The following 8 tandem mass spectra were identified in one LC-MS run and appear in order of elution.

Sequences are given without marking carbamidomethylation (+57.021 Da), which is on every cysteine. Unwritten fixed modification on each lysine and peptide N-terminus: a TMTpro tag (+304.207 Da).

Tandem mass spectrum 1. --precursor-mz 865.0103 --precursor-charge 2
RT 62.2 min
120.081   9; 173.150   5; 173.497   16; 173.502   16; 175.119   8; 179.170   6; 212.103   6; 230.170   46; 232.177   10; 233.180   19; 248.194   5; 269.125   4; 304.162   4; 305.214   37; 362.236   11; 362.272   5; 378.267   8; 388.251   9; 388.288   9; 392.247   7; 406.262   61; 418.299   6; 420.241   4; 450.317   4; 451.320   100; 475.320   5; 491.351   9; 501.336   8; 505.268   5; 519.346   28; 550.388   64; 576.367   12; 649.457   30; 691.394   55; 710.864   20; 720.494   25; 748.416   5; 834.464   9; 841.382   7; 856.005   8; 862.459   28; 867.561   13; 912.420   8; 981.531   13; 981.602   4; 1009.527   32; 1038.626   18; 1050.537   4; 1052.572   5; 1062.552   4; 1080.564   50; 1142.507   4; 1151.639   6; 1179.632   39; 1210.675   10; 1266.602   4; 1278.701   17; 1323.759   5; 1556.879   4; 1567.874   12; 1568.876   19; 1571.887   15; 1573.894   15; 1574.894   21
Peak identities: y1 at 451.320; y2 at 550.388; b1 at 406.262; b4 at 691.394; b8 at 1080.564; b9 at 1179.632; intact tag at 305.214; b7 at 1009.527; y3 at 649.457; b6 at 862.459; b2 at 519.346; y4 at 720.494; y7 at 1038.626; b10 at 1278.701; y5 at 867.561; a7 at 981.531; b3 at 576.367; y9 at 1210.675; a2 at 491.351; a6 at 834.464; Imm-F at 120.081; a1 at 378.267; parent-H2O 2+ at 856.005; b2-H2O at 501.336; a9 at 1151.639; b5 at 748.416; a8 at 1052.572; y10 at 1323.759; b8-H2O at 1062.552; y6 at 981.602
Rank 1: TIGDGNFAVVK
Estimated probability: 99%
Intensity explained: 68%
Bonds covered: 10 of 10
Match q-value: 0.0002
Precursor neutral mass: 1728.006 Da

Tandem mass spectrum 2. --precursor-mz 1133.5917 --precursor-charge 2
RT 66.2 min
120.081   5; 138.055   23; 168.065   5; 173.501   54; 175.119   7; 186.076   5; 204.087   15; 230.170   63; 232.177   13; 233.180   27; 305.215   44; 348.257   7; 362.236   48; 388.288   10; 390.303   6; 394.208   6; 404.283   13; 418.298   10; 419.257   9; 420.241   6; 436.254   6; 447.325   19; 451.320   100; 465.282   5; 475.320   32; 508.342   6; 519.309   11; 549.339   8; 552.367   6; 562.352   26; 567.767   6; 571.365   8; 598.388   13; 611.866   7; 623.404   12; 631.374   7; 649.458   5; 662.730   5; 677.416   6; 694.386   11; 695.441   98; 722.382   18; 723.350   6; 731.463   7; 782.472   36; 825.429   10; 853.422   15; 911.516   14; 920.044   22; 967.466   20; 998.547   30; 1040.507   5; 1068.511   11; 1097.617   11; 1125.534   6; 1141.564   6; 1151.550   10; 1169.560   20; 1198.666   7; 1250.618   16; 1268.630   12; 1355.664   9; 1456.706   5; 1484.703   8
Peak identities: y1 at 451.320; y3 at 695.441; b1 at 362.236; intact tag at 305.215; y4 at 782.472; b2 at 475.320; y6 at 998.547; b3 at 562.352; b6 at 967.466; b8 at 1169.560; a2 at 447.325; b4 at 722.382; b9-H2O at 1250.618; b5 at 853.422; y5 at 911.516; y2 at 598.388; b9 at 1268.630; b7 at 1068.511; y7 at 1097.617; a4 at 694.386; b8-H2O at 1151.550; a5 at 825.429; b10 at 1355.664; b11 at 1484.703; y8 at 1198.666; a8 at 1141.564; Imm-F at 120.081; a11 at 1456.706
Rank 1: GISCMNTTVSESPFK
Estimated probability: 99%
Intensity explained: 61%
Bonds covered: 14 of 14
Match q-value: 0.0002
Precursor neutral mass: 2265.169 Da

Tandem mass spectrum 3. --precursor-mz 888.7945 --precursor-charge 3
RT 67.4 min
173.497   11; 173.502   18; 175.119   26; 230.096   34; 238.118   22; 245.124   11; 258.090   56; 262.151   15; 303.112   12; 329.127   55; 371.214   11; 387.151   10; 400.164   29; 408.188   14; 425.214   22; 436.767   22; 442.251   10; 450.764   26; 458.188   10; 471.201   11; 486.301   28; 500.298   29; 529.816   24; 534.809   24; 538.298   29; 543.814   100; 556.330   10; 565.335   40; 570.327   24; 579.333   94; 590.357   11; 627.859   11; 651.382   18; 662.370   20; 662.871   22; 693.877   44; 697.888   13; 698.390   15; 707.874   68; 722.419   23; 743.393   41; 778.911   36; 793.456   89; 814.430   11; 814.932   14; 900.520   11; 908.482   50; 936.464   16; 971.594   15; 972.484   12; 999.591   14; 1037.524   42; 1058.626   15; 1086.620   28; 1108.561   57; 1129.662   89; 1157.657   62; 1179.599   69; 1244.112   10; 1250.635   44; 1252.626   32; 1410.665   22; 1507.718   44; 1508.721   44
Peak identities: b8 2+ at 543.814; b9 2+ at 579.333; a9 at 1129.662; y7 at 793.456; y11 at 1179.599; b11 2+ at 707.874; b9 at 1157.657; y10 at 1108.561; internal PC at 258.090; internal APC at 329.127; y8 at 908.482; y14 13C at 1508.721; y12 at 1250.635; y14 at 1507.718; y9 at 1037.524; b12 2+ at 743.393; b13 2+ at 778.911; internal PC-CO at 230.096; y4 at 538.298; internal APCA at 400.164; b7 2+ at 500.298; b8 at 1086.620; b6 2+ at 450.764; y1 at 175.119; b8-H2O 2+ at 534.809; b9-H2O 2+ at 570.327; y6 at 722.419; y3 at 425.214; y13 at 1410.665; y5 at 651.382; b16 2+ at 936.464; a7 at 971.594; y2 at 262.151; a8 at 1058.626; y3-NH3 at 408.188; b7 at 999.591; b14 2+ 13C at 814.932; internal CAA at 303.112; b4-NH3 2+ at 371.214; b6 at 900.520; internal PCAAA at 471.201; b14 2+ at 814.430; y2-NH3 at 245.124; b10 2+ at 627.859; b2 at 590.357; internal AAED at 387.151; b6-NH3 2+ at 442.251
Rank 1: ERPAAAVSAPCAAAEDAAILYSR
Estimated probability: 99%
Intensity explained: 82%
Bonds covered: 18 of 22
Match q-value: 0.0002
Precursor neutral mass: 2663.362 Da

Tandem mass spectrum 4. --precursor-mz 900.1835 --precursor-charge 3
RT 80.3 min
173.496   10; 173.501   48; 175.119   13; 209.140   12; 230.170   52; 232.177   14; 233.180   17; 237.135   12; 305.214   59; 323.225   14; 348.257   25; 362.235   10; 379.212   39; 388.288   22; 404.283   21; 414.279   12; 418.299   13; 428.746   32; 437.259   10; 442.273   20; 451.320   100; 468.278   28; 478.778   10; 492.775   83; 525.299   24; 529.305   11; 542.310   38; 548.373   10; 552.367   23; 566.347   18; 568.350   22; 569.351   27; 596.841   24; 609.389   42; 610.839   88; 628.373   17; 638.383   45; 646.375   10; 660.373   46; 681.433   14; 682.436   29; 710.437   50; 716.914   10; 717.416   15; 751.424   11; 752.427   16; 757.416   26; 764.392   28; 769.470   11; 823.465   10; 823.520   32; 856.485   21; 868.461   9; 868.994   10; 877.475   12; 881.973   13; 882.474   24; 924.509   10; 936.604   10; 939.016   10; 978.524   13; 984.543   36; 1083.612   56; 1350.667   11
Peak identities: y1 at 451.320; b8 2+ at 610.839; b6 2+ at 492.775; intact tag at 305.214; b7 at 1083.612; y4 at 710.437; b9 2+ at 660.373; y3 at 609.389; b4 2+ at 379.212; b7 2+ at 542.310; b6 at 984.543; y5 at 823.520; b5 2+ at 428.746; b4 at 757.416; b13 2+ 13C at 882.474; y2 at 552.367; b5 at 856.485; b1 at 442.273; b3 at 628.373; b10 2+ 13C at 717.416; b13 2+ at 881.973; internal VH at 237.135; a1 at 414.279; internal VH-CO at 209.140; b11-H2O 2+ at 751.424; b2 at 529.305; b10 2+ at 716.914; y6 at 936.604
Rank 1: HSVEVQVHVLSENILTGTK
Estimated probability: 99%
Intensity explained: 58%
Bonds covered: 16 of 18
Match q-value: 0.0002
Precursor neutral mass: 2697.529 Da

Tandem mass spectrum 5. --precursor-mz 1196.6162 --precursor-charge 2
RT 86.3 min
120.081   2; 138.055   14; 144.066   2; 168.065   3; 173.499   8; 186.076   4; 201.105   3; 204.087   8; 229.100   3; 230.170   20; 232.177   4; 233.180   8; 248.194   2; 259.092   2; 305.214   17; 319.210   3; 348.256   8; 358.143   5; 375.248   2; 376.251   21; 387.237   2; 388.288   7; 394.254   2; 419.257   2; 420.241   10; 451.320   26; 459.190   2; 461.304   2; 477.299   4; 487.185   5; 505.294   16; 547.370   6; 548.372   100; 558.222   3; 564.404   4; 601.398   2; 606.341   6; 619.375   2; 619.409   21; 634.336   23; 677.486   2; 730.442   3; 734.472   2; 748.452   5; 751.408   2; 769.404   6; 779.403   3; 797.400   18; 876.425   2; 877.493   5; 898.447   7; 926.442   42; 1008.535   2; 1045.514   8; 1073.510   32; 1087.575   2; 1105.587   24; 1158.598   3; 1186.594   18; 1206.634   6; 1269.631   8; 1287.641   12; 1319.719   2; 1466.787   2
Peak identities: y2 at 548.372; b5 at 926.442; b6 at 1073.510; y1 at 451.320; y7 at 1105.587; b3 at 634.336; y3 at 619.409; b1 at 376.251; b7 at 1186.594; b4 at 797.400; intact tag at 305.214; b2 at 505.294; b8 at 1287.641; b8-H2O at 1269.631; a6 at 1045.514; a1 at 348.256; a5 at 898.447; a3 at 606.341; a4 at 769.404; y8 at 1206.634; internal PMEE at 487.185; y4 at 748.452; internal PME at 358.143; y5 at 877.493; a2 at 477.299; internal PMEEA at 558.222; internal PM at 229.100; a7 at 1158.598; y4-H2O at 730.442; internal PM-CO at 201.105; internal EE at 259.092; y9 at 1319.719; y7-H2O at 1087.575; Imm-F at 120.081; y6 at 1008.535; y3-H2O at 601.398; internal TPME at 459.190; y10 at 1466.787
Rank 1: AEEYEFLTPMEEAPK
Estimated probability: 99%
Intensity explained: 79%
Bonds covered: 14 of 14
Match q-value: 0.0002
Precursor neutral mass: 2391.218 Da

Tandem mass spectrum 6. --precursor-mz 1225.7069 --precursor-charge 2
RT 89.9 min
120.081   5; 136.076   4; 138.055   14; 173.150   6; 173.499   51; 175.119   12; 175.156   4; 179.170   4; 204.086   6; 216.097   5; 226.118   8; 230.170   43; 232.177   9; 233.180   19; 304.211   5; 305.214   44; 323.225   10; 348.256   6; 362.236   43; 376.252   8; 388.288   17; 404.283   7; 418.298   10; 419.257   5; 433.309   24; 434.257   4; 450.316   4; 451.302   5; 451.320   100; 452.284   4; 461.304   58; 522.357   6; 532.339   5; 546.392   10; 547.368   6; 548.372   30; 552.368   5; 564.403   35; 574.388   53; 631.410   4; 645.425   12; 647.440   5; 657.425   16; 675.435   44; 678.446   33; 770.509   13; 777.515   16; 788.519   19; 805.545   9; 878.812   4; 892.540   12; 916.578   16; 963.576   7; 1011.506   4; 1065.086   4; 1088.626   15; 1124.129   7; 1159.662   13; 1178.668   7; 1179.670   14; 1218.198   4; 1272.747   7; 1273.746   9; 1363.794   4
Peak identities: y1 at 451.320; b2 at 461.304; b3 at 574.388; intact tag at 305.214; b4 at 675.435; b1 at 362.236; y2 at 564.403; y3 at 678.446; a2 at 433.309; b5 at 788.519; y4 at 777.515; b6 at 916.578; b4-H2O at 657.425; b8 at 1088.626; b9 at 1159.662; b5-H2O at 770.509; y5 at 892.540; a3 at 546.392; y9-H2O at 1273.746; y6 at 963.576; b10 at 1272.747; y8 at 1178.668; a4 at 647.440; internal SQ at 216.097
Rank 1: GVLTLQGDALSQADVNLK
Estimated probability: 99%
Intensity explained: 61%
Bonds covered: 15 of 17
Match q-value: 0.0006
Precursor neutral mass: 2449.399 Da

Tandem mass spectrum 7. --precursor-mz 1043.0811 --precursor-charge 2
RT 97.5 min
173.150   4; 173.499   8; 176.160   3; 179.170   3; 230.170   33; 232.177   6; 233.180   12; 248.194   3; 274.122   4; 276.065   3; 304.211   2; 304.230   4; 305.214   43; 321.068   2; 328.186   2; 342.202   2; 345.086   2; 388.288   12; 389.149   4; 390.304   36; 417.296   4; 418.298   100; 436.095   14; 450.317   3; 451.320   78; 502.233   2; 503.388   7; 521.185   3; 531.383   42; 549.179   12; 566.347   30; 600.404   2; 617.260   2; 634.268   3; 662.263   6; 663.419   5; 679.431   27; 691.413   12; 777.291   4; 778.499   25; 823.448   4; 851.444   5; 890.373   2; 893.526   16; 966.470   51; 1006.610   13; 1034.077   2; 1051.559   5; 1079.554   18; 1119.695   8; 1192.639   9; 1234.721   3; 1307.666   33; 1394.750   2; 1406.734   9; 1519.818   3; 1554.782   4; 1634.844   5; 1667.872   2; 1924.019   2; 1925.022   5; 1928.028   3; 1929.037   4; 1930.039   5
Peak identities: b1 at 418.298; y1 at 451.320; b5 at 966.470; intact tag at 305.214; b2 at 531.383; a1 at 390.304; b8 at 1307.666; y2 at 566.347; y3 at 679.431; y4 at 778.499; b6 at 1079.554; y5 at 893.526; internal CCD at 436.095; y6 at 1006.610; b3 at 691.413; internal ICCD at 549.179; b7 at 1192.639; b9 at 1406.734; y7 at 1119.695; a2 at 503.388; b11 at 1634.844; b4 at 851.444; a3 at 663.419; a6 at 1051.559; y10 at 1554.782; a4 at 823.448; internal CDI at 389.149; internal IC at 274.122; internal CD at 276.065; b10 at 1519.818; y8 at 1234.721; internal CC at 321.068; y9 at 1394.750; internal DIL at 342.202; y11 at 1667.872; parent-H2O 2+ at 1034.077; internal CDIL at 502.233; internal LDV at 328.186
Rank 1: LICCDILDVLDK
Estimated probability: 99%
Intensity explained: 82%
Bonds covered: 11 of 11
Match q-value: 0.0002
Precursor neutral mass: 2084.148 Da

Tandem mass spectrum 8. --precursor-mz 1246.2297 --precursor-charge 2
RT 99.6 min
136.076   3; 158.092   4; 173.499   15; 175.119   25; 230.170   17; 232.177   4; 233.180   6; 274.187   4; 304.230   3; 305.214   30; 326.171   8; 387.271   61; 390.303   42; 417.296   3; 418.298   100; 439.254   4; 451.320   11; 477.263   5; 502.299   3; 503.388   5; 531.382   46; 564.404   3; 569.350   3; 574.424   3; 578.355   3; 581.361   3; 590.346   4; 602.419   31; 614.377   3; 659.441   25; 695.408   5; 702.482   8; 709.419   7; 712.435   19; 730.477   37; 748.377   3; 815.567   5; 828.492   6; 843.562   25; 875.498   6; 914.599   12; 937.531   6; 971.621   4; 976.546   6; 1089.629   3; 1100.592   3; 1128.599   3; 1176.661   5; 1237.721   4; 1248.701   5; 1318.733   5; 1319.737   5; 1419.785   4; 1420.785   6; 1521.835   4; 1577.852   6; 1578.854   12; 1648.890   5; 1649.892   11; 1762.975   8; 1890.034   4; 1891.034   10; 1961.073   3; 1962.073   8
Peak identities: b1 at 418.298; y3 at 387.271; b2 at 531.382; a1 at 390.303; b5 at 730.477; b3 at 602.419; intact tag at 305.214; b4 at 659.441; y1 at 175.119; b6 at 843.562; y6 at 712.435; b7 at 914.599; a5 at 702.482; internal PLD at 326.171; y15 at 1577.852; y13 13C at 1420.785; y7 at 875.498; y8 at 976.546; y10 at 1176.661; a2 at 503.388; y6-NH3 at 695.408; y16 at 1648.890; a6 at 815.567; y12 13C at 1319.737; y12 at 1318.733; internal PLDL at 439.254; y19 at 1890.034; y2 at 274.187; b8 at 971.621; parent-NH3 2+ at 1237.721; y13 at 1419.785; y1-NH3 at 158.092; y9 at 1089.629; y4 at 502.299; Imm-Y at 136.076; a3 at 574.424; y20 at 1961.073
Rank 1: LLAGALAGTTAASLTYPLDLVR
Estimated probability: 99%
Intensity explained: 77%
Bonds covered: 19 of 21
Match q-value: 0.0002
Precursor neutral mass: 2490.445 Da

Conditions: The biological source of the sample is Rattus norvegicus. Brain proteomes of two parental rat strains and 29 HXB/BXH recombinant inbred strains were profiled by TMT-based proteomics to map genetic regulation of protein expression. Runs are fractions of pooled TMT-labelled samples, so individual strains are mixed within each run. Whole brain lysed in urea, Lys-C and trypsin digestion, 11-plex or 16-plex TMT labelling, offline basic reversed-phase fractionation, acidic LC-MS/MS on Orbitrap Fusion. The sample: material: whole brain. Proteolysis was carried out with trypsin. MS/MS on Orbitrap Fusion, fragmentation by HCD.